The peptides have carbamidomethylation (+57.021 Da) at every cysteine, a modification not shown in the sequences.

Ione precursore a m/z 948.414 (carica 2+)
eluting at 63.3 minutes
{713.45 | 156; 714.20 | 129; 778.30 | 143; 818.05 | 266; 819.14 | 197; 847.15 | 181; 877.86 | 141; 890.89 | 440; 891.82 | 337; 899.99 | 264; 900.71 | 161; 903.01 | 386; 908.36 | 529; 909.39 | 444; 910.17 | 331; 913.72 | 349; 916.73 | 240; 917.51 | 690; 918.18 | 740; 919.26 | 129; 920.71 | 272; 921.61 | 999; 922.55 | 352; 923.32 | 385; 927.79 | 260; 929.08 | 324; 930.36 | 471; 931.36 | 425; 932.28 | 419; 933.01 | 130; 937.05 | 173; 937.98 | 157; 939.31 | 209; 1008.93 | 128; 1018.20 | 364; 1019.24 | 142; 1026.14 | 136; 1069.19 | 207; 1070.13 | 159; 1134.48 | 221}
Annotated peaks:
818.05 → y8
1018.20 → y10 +SI
847.15 → y16^2+
890.89 → y17^2+ +S
877.86 → b8
714.20 → y7-NH3
939.31 → precursor-H2O^2+
1019.24 → y10 13C
Best match: DSCDDGDLSISEALEAAK
Probability: 90%
Runners-up: n/a
PTMs: only the fixed ones
Calculated monoisotopic mass: 1894.8102 Da
Explained intensity: 15%
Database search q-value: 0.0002
Observed mass: 1894.813 Da
Order not fixed by the main ion series: C3-L8, S9-I10, S11-K18

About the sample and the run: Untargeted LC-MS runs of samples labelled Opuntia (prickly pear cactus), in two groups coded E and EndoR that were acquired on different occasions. The enzyme used for digestion was trypsin. Which fragmentation method? CID. The fragment scans are low resolution (about ±0.5 m/z).